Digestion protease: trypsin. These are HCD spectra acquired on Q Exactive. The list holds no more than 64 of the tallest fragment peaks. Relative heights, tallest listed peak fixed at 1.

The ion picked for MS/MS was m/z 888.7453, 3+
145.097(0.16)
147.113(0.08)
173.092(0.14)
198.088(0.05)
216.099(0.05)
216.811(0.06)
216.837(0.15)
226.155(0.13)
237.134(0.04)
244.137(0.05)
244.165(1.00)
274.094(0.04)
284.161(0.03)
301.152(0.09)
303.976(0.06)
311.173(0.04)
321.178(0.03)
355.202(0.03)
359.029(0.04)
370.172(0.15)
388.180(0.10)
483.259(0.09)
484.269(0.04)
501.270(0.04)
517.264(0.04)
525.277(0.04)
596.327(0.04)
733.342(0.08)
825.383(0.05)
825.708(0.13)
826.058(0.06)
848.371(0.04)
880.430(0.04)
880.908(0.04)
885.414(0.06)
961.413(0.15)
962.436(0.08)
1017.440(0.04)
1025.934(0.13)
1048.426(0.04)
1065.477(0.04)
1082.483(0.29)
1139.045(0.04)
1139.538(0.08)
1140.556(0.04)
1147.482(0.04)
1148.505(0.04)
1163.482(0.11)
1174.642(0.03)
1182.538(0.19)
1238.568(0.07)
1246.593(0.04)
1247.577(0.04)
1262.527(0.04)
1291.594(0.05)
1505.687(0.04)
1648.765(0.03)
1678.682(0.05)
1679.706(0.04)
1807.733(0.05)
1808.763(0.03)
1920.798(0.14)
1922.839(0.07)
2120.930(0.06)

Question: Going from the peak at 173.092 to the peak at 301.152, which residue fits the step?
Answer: Gap: 128.060 | Match: glutamine (Q) | Residue mass: 128.059

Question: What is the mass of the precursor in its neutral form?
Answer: A neutral mass of 2663.214 Da follows from (m/z − 1.00728) × 3.

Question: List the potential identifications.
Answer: TAQSILESEAEDVKWEDSETGDPK
Reliability: 0.99

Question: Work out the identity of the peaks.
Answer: y1 = 147.113, y2 = 244.165, y5 = 517.264, y7 = 733.342, y8 = 848.371, y10 = 1163.482, y11 = 1291.594, y13 = 1505.687, y17²⁺ = 961.413, y18²⁺ = 1025.934, y19²⁺ = 1082.483, y20²⁺ = 1139.045, y21²⁺ = 1182.538, y22²⁺ = 1246.593, b2 = 173.092, b3 = 301.152, b4 = 388.180, b5 = 501.270, y2-H2O = 226.155, y18-NH3²⁺ = 1017.440, b4-H2O = 370.172, b5-H2O = 483.259, b19-H2O²⁺ = 1065.477, a2 = 145.097, internal QS-H2O = 198.088, internal QS = 216.099, y20²⁺ iso1 = 1139.538